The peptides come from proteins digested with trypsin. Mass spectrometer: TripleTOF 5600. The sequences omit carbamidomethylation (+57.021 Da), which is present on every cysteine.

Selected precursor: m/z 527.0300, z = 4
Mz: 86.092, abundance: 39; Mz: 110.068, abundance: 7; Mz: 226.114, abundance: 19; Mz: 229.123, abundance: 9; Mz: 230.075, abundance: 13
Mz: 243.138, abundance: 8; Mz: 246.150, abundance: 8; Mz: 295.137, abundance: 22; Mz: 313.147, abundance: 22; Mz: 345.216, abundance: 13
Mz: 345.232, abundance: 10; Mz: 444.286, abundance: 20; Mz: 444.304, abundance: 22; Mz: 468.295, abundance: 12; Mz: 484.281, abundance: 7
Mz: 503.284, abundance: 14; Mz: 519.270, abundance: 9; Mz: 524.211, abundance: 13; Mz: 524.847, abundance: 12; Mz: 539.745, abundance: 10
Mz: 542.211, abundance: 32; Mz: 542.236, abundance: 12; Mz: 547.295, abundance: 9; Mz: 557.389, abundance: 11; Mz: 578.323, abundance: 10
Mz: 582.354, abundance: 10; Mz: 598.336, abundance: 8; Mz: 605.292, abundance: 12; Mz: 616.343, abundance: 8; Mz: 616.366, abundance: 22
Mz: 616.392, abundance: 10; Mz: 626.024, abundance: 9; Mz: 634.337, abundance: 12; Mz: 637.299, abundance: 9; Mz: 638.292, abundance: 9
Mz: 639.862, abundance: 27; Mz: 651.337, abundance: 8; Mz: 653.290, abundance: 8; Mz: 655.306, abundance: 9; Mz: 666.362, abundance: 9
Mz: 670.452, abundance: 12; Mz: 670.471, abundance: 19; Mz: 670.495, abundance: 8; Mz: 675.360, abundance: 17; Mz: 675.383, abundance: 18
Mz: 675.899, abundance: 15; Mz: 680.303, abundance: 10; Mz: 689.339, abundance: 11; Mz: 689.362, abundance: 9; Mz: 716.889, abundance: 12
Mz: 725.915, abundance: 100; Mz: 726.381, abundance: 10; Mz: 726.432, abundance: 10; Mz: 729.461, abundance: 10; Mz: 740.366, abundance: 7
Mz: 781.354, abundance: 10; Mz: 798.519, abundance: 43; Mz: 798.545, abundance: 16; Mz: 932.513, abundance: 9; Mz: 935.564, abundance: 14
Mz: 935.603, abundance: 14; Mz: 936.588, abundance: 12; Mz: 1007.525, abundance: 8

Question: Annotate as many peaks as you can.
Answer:
444.286	y4
670.452	y6
798.519	y7
935.564	y8
468.295	y8++
582.354	y10++
639.862	y11++
675.383	y12++
725.915	y13++
484.281	y13+++
626.024	y17+++
230.075	b2
542.211	b5
655.306	b6
666.362	y12-H2O++
716.889	y13-H2O++
524.211	b5-H2O
637.299	b6-H2O

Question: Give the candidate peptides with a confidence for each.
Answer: NDPQSITADDLHQLLVVAR
Confidence: 99%
Other contenders: none

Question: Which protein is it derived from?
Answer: Mini-chromosome maintenance complex-binding protein (MCMBP, Q9BTE3), residues 583 to 601.

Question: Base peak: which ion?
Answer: What appears at m/z 725.915 is y13++, namely the last 13 residues (TADDLHQLLVVAR), charge 2+.

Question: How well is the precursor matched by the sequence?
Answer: We calculate m/z 527.0301, so the error is -0.2 ppm.